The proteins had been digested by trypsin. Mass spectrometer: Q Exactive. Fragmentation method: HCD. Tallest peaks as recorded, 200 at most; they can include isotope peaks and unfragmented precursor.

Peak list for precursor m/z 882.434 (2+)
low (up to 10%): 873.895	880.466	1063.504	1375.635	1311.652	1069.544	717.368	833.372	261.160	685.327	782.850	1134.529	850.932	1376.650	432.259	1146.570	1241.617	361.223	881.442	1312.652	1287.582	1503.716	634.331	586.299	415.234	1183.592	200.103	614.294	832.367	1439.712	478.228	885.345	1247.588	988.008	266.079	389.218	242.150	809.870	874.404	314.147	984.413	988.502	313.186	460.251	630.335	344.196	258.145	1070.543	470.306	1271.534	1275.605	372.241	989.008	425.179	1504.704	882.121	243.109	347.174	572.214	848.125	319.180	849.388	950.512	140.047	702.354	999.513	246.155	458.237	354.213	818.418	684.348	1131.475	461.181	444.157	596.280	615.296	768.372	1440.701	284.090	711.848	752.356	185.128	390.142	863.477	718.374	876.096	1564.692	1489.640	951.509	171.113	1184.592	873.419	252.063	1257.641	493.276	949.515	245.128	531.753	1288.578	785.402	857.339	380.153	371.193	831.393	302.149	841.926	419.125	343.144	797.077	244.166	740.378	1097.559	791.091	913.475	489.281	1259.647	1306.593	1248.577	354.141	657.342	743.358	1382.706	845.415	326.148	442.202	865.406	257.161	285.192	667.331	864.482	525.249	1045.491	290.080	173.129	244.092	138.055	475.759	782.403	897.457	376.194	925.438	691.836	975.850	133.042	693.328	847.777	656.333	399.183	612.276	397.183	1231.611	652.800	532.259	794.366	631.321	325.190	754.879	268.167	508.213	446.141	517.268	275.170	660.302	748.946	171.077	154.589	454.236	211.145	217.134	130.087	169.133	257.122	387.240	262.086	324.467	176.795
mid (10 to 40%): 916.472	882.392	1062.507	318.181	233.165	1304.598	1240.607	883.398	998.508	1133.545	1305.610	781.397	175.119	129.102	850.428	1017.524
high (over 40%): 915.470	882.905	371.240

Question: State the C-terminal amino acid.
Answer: It is arginine (R).

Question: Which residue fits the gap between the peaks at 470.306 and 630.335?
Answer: The gap is 160.029, which matches cysteine (C) with carbamidomethylation, residue mass 160.031.

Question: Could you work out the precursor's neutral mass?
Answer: In daltons, 1762.853, from (m/z − 1.00728) × 2.

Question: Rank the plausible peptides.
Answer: {"FLGAAGNAM[Oxidation]PTSC[Carbamidomethyl]VPVR": "99%"}

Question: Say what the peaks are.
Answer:
* 915.470 = y8+
* 371.240 = y3+
* 916.472 = y8+ 13C
* 1062.507 = y9+
* 318.181 = b3+
* 233.165 = a2+
* 1304.598 = y12+
* 1240.607 = y12-CH4SO+
* 998.508 = y9-CH4SO+
* 1133.545 = y10+
* 1305.610 = y12+ 13C
* 175.119 = y1+
* 850.428 = p-CH4SO++
* 1063.504 = y9+ 13C
* 1375.635 = y13+
* 1311.652 = y13-CH4SO+
* 1069.544 = y10-CH4SO+
* 717.368 = y6+
* 261.160 = b2+
* 685.327 = b8-NH3+
* 1134.529 = b12+
* 850.932 = p-CH4SO++ 13C
* 1376.650 = y13+ 13C
* 432.259 = a5+
* 1241.617 = y12-CH4SO+ 13C
* 361.223 = a4+
* 1312.652 = y13-CH4SO+ 13C
* 1287.582 = y12-NH3+
* 1503.716 = y15+
* 1183.592 = y11-CH4SO+
* 200.103 = internal-GAA
* 614.294 = b7-NH3+
* 832.367 = b9-NH3+
* 1439.712 = y15-CH4SO+
* 1247.588 = y11+
* 389.218 = b4+
* 242.150 = internal-LGA
* 314.147 = internal-AAGN
* 313.186 = internal-LGAA
* 460.251 = b5+
* 630.335 = y5+
* 1070.543 = y10-CH4SO+ 13C
* 470.306 = y4+
* 372.241 = y3+ 13C
* 243.109 = internal-AGN
* 849.388 = b9+
* 702.354 = b8+
* 999.513 = y9-CH4SO+ 13C
* 458.237 = y8++
* 354.213 = y3-NH3+
* 818.418 = y7+
* 684.348 = b8-H2O+
* 615.296 = b7-NH3+ 13C
* 752.356 = y15++
* 390.142 = internal-GNAM[Oxidation]
* 718.374 = y6+ 13C
* 171.113 = internal-LG
* 1184.592 = y11-CH4SO+ 13C
* 873.419 = p-H2O++
* 531.753 = y9++
* 1288.578 = y12-NH3+ 13C
* 831.393 = b9-H2O+
* 489.281 = a6+
* 743.358 = y15-H2O++
* 257.161 = y2-NH3+
* 1045.491 = y9-NH3+
* 897.457 = y8-H2O+
* 133.042 = imm. C(cam)
* 652.800 = y12++
* 532.259 = y9++ 13C
* 631.321 = b7+
* 517.268 = b6+
* 257.122 = internal-GAAG